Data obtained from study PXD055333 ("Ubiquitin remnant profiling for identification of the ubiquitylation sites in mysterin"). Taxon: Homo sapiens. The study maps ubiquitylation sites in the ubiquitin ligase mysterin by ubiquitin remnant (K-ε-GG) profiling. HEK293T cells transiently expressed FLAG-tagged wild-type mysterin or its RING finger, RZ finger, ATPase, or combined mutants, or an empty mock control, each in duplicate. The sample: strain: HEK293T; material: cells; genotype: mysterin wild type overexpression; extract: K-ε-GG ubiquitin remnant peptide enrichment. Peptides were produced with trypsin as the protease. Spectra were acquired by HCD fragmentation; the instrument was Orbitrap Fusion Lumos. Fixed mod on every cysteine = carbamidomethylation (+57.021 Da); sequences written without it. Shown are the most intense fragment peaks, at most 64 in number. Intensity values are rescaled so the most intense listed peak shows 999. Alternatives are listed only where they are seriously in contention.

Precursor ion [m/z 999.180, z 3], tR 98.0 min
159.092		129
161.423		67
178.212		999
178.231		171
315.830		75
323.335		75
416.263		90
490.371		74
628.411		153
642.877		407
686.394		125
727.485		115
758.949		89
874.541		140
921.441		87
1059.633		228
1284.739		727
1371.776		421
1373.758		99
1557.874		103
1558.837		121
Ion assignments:
y4+	416.263
y6+ +VL	628.411
y7+ +V	727.485
y8+ +F	874.541
y10+ +GQ	1059.633
y12+ +PQ	1284.739
y12++	642.877
y13+ +S	1371.776
y13++	686.394
y14+ +W	1557.874
W immonium	159.092
Peptide: MFDK[+114.0429]QQANTIFWSPQGQFVVLAGLR - high, 90%
PTMs: a diglycine remnant of ubiquitin on K4
Elemental formula: C137H207N37O37S
Calculated monoisotopic mass: 2994.5174 Da
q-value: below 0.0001
From protein: Eukaryotic translation initiation factor 3 subunit B (EIF3B, P55884)
Taxon: Homo sapiens
Residues whose order the peaks leave open: M1-F11, P14-Q15, G16-Q17, V20-L21, A22-R25